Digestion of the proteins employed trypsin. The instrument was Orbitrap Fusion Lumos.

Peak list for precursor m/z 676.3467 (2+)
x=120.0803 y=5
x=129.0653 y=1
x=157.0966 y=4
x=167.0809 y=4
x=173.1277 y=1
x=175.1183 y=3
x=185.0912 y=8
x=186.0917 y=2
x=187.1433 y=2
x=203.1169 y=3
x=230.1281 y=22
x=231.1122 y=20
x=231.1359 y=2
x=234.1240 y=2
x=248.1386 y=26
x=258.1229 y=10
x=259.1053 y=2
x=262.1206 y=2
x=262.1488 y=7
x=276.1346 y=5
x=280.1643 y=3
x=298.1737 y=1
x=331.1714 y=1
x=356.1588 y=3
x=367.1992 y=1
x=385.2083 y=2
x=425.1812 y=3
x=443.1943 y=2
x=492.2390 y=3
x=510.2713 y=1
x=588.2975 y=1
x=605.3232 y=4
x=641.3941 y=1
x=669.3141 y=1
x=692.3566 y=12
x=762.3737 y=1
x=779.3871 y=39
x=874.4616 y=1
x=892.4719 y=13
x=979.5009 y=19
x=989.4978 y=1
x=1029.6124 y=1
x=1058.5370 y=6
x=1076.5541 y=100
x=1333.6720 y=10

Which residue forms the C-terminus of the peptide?
Arginine, R.

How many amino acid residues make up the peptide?
Peptide length = 12 residues.

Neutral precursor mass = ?
1350.679 Da, where the mass equals 2 times (m/z − 1.00728).

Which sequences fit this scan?
QFPSISSLTESR
Conf.: high

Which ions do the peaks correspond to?
120.0803 immonium F, 157.0966 int PS-CO, 167.0809 int PS-H2O, 175.1183 y1, 185.0912 int PS, 248.1386 a2, 258.1229 b2-H2O, 259.1053 b2-NH3, 262.1488 y2, 276.1346 b2, 280.1643 int PSI-H2O, 298.1737 int PSI, 356.1588 b3-NH3, 385.2083 int PSIS, 443.1943 b4-NH3, 492.2390 y4, 588.2975 y5-NH3, 605.3232 y5, 692.3566 y6, 779.3871 y7, 874.4616 y8-H2O, 892.4719 y8, 979.5009 y9, 1058.5370 y10-H2O, 1076.5541 y10

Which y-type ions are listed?
y1, y2, y4, y5, y6, y7, y8, y9 and y10.